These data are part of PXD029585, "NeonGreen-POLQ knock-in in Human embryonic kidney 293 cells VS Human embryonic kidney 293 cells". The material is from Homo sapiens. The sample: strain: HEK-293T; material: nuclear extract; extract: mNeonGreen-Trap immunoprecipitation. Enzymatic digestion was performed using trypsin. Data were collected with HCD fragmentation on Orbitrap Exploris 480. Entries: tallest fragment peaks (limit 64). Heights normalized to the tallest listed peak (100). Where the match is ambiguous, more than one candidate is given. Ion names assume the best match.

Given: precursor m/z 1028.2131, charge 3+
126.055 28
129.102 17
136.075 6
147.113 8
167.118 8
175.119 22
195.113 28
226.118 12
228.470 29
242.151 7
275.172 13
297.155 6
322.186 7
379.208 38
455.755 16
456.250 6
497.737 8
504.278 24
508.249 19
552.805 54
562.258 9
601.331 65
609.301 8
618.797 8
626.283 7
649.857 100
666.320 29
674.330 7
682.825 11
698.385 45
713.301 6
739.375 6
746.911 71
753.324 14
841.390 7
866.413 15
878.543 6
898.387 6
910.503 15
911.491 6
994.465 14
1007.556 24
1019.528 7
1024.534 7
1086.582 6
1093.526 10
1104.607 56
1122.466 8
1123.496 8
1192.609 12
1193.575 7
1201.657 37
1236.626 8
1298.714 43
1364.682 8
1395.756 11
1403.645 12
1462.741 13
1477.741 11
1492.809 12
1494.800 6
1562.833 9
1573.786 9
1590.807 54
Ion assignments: 129.10 y1-H2O; 147.11 y1; 167.12 internal PP-CO; 195.11 internal PP; 226.12 b3; 242.15 internal QL; 275.17 y3; 297.16 b4; 455.76 y10^2+; 504.28 y11^2+; 552.81 y12^2+; 562.26 b12^2+; 601.33 y13^2+; 626.28 b13^2+; 649.86 y14^2+; 682.83 b14^2+; 698.39 y15^2+; 739.38 b15^2+; 746.91 y16^2+; 898.39 b10; 910.50 y10; 1007.56 y11; 1086.58 y12-H2O; 1104.61 y12; 1123.50 b12; 1201.66 y13; 1298.71 y14; 1395.76 y15; 1477.74 b15; 1492.81 y16; 1573.79 b16-NH3; 1590.81 b16
Proposed peptide: GAPAADDDKGPQQLLLPPPPPPPPAAALDGAK - 99%
Modified residues: none
Formula: C139H220N36O43
Error: +1.3 ppm
Bonds covered: 16 of 31
Protein match: Forkhead box protein G1 (FOXG1, P55316)
Location: 89-120
Observed mass: 3081.617 Da
Residues the ladder does not order: G1-P3, A5-G10, P11-Q12, P23-D29, G30-A31